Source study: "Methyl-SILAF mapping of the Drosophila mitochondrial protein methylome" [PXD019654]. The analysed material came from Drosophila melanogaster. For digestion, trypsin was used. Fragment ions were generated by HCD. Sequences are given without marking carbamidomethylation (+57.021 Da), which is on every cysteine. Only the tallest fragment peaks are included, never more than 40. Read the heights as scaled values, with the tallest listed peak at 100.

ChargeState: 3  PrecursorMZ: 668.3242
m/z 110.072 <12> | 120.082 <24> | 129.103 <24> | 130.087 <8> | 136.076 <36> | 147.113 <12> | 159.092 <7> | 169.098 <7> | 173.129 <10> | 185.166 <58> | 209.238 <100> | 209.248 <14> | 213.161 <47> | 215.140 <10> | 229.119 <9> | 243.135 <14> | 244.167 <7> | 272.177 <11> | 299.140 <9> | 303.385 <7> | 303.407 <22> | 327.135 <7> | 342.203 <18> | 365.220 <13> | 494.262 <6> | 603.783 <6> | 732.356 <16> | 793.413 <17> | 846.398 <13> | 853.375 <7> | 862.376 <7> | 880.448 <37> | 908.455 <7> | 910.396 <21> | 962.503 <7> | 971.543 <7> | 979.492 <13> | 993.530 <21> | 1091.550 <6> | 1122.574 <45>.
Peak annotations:
y1-H2O: 129.10
y1-NH3: 130.09
immonium Y: 136.08
y1: 147.11
immonium W: 159.09
y8: 962.50
y9: 1091.55
Top candidate: VDYYLEEETGWSLDRK
Posterior probability: 0.60
Neutral mass: 2001.951 Da